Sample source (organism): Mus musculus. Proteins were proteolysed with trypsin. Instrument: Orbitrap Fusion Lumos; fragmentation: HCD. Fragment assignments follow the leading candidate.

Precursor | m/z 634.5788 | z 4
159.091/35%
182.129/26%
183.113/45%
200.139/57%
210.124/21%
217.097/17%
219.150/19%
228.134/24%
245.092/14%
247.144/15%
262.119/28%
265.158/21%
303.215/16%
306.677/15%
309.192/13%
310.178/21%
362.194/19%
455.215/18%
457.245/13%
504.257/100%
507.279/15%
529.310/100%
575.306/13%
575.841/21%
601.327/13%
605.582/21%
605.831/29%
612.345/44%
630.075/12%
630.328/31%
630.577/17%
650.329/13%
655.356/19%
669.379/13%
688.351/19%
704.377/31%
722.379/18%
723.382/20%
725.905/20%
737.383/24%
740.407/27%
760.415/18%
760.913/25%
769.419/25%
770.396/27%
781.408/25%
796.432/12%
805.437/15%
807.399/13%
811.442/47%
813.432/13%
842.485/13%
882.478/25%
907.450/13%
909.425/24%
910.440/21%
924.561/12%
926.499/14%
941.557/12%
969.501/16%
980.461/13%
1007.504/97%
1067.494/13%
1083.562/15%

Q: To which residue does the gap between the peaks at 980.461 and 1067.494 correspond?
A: The gap is 87.033, which matches serine (S), residue mass 87.032.

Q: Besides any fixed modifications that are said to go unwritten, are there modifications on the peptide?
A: Yes. To be listed: phosphorylation on T17.

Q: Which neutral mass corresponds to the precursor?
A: That works out to 2534.286 Da: (m/z − 1.00728) × 4.

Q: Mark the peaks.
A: y_2 +RK 303.215 | y_4 +PE 529.310 | y_4++ 265.158 | y_7 +AQT[+79.9663] 909.425 | y_7++ 455.215 | y_8 +A 980.461 | y_9 +S 1067.494 | y_16+++ 650.329 | b_2 +QV 228.134 | y_5-H3PO4 612.345 | y_5-H3PO4++ 306.677 | y_6-H3PO4 740.407 | y_7-H3PO4 811.442 | y_8-H3PO4 882.478 | y_9-H3PO4 969.501 | y_10-H3PO4 1083.562 | b_2-H2O 210.124 | b_3-H2O 309.192 | b_3-NH3 310.178 | b_4-NH3 457.245 | b_10-H2O++ 575.841 | b_11-NH3++ 669.379 | b_12-H2O++ 725.905 | b_13-H2O++ 769.419 | b_14-NH3++ 805.437 | a_2 200.139 | precursor-H2O++++ 630.075 | precursor-NH3++++ 630.328 | VF-CO internal 219.150 | VF internal 247.144 | Imm-W 159.091 | precursor-NH3++++ isotope 630.577

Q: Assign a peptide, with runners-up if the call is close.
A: QVVFLQRPVTWNSAAQT[+79.9663]PERK - 0.99

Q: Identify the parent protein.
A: Raftlin-2 (Rftn2, Q8CHX7), residues 392 to 412.

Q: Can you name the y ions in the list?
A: y2, y4, y7, y8, y9 and y16.

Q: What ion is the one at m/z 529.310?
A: m/z 529.310 corresponds to y_4, i.e. the last 4 residues (PERK), charge 1+.

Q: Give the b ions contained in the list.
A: b2.